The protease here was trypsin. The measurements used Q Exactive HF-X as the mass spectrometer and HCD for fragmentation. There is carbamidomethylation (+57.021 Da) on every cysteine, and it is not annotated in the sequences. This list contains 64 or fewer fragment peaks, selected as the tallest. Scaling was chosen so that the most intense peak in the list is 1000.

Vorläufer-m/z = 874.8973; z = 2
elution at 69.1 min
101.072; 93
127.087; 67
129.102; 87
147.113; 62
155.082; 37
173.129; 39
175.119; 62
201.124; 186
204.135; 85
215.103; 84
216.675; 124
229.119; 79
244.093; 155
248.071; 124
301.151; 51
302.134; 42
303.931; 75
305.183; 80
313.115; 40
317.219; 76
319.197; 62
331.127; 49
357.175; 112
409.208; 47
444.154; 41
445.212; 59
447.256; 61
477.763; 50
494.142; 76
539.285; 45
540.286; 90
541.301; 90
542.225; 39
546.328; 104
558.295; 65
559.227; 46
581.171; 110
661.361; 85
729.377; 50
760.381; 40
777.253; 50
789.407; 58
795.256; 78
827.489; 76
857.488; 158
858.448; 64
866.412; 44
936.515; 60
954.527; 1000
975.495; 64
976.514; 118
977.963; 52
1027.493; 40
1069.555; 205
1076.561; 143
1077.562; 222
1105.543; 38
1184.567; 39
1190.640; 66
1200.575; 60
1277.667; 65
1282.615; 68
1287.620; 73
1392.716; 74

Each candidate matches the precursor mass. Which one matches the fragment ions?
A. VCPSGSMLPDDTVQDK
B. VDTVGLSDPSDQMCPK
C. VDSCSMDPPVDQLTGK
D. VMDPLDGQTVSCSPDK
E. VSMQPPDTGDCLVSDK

C - VDSCSMDPPVDQLTGK.

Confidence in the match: high
Peaks accounted for:
mz,ion
147.113,y1
204.135,y2
305.183,y3
546.328,y5
661.361,y6
857.488,y8
954.527,y9
477.763,y9++
1069.555,y10
1200.575,y11
1287.620,y12
215.103,b2
302.134,b3
795.256,b7
129.102,y1-H2O
936.515,y9-H2O
444.154,b4-H2O
777.253,b7-H2O
409.208,int DPPV
494.142,int CSMD
101.072,Imm-Q
Probable second peptide in the scan: DIQDSLTVSNEVQTAK, charge 2, m/z 874.43; its peaks: b2 229.119, y3 319.197, b3 357.175, y4 447.256, y7 789.407, y10 1076.561